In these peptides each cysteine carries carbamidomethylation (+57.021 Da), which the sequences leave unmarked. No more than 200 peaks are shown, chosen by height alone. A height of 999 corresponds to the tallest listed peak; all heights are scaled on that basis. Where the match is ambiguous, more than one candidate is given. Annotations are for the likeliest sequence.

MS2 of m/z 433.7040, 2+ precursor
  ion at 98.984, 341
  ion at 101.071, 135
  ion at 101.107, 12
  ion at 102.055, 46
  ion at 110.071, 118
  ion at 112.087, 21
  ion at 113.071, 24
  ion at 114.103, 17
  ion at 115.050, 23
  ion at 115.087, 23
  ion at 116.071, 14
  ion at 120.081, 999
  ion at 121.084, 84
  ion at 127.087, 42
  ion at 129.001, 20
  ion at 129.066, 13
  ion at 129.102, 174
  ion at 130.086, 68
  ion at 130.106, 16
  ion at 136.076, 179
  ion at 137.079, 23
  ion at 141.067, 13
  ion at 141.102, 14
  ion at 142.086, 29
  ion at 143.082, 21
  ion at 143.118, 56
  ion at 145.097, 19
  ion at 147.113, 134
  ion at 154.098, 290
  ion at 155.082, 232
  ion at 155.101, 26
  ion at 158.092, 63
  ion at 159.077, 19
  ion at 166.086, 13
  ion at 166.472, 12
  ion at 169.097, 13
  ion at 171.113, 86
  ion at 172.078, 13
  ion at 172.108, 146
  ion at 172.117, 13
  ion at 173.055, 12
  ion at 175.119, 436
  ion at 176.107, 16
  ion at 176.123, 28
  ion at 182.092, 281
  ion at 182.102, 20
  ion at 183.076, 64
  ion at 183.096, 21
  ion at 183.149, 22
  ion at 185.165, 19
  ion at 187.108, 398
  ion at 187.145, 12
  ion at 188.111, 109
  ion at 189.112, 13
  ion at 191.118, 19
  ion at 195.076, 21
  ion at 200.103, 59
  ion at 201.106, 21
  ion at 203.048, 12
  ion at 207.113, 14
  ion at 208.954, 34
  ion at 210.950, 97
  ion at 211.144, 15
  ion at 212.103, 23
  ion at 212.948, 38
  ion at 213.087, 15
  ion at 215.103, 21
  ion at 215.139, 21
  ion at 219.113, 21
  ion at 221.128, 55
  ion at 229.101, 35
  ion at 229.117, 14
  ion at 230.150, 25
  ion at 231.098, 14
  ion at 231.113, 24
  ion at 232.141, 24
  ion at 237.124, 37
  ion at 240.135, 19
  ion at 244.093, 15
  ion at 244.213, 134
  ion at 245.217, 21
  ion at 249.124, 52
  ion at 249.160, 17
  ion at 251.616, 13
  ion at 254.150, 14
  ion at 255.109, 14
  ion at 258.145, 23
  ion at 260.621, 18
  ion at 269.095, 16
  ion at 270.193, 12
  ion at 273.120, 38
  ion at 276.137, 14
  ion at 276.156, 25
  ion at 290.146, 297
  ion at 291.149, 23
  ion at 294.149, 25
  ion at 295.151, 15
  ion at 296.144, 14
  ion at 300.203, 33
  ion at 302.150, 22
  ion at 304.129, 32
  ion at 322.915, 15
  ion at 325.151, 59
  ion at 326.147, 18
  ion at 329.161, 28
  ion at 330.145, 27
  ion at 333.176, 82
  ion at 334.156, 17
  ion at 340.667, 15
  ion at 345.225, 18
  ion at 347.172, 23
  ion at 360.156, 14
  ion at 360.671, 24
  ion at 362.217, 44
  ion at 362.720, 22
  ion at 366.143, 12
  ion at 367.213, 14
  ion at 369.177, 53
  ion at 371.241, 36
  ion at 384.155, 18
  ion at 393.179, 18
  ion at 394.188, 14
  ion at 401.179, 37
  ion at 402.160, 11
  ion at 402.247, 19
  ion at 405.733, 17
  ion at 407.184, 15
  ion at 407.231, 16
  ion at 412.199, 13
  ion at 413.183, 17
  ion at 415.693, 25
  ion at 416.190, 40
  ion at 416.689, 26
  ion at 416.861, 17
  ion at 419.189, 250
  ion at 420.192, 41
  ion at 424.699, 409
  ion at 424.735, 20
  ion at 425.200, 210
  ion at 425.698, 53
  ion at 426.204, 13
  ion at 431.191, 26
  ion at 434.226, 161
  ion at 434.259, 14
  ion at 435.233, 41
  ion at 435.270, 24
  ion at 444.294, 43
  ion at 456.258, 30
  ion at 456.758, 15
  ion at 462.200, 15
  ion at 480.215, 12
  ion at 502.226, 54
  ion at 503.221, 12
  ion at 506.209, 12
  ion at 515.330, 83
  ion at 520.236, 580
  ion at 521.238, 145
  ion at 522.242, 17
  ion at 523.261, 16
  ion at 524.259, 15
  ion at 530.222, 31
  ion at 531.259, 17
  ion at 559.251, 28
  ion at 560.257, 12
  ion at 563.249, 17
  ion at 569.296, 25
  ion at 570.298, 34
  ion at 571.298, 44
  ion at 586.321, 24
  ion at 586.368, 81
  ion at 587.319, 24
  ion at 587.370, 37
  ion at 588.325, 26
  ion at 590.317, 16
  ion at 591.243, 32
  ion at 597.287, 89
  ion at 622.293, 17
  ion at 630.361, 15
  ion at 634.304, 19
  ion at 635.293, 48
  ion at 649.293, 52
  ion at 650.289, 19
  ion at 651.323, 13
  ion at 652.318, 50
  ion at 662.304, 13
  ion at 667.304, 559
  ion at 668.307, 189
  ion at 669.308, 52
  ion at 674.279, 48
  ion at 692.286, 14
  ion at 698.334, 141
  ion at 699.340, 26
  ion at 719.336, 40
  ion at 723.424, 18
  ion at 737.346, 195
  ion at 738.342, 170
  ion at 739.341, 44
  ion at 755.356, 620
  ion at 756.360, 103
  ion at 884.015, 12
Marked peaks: {"175.119": "y1 +R", "290.146": "y2 +D", "419.189": "y3 +E", "520.236": "y4 +T", "260.621": "y4++", "667.304": "y5 +F", "334.156": "y5++", "200.103": "b2 +QA", "347.172": "b3 +F", "692.286": "b6 +TED", "158.092": "y1-NH3", "273.120": "y2-NH3", "401.179": "y3-H2O", "402.160": "y3-NH3", "502.226": "y4-H2O", "251.616": "y4-H2O++", "649.293": "y5-H2O", "325.151": "y5-H2O++", "360.671": "y6-H2O++", "182.092": "b2-H2O", "183.076": "b2-NH3", "329.161": "b3-H2O", "330.145": "b3-NH3", "431.191": "b4-NH3", "559.251": "b5-H2O", "674.279": "b6-H2O", "101.071": "a1", "172.108": "a2", "424.699": "p-H2O++", "191.118": "internal AF-CO", "213.087": "internal TE-H2O", "219.113": "internal AF", "221.128": "internal FT-CO", "231.098": "internal TE", "231.113": "internal FT-H2O", "249.124": "internal FT", "102.055": "Imm-E", "112.087": "Imm-R-NH3", "120.081": "Imm-F", "121.084": "Imm-F 13C", "176.123": "y1 13C", "183.096": "b2-H2O 13C", "201.106": "b2 13C", "291.149": "y2 13C", "420.192": "y3 13C", "425.200": "p-H2O++ 13C", "425.698": "p-H2O++ 13C2", "426.204": "p-H2O++ 13C3", "521.238": "y4 13C", "522.242": "y4 13C2", "560.257": "b5-H2O 13C", "668.307": "y5 13C", "669.308": "y5 13C2"}
Top hit: QAFTEDR
Estimated confidence: 99%
Calculated mass: 865.3930 Da | Precursor error: +0.5 ppm | Bonds covered: 5 of 6 | Species: Entamoeba histolytica

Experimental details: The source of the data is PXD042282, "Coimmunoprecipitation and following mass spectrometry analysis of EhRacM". Organism of origin: Entamoeba histolytica HM-1:IMSS. Conditions of this sample: strain: HM-1:IMSS; material: trophozoites; genotype: empty vector (pEhEx-HA mock); treatment: DSP crosslinking; medium: BIS medium; extract: anti-HA co-immunoprecipitation eluate. Digestion protease: trypsin. MS used: Orbitrap Fusion Lumos.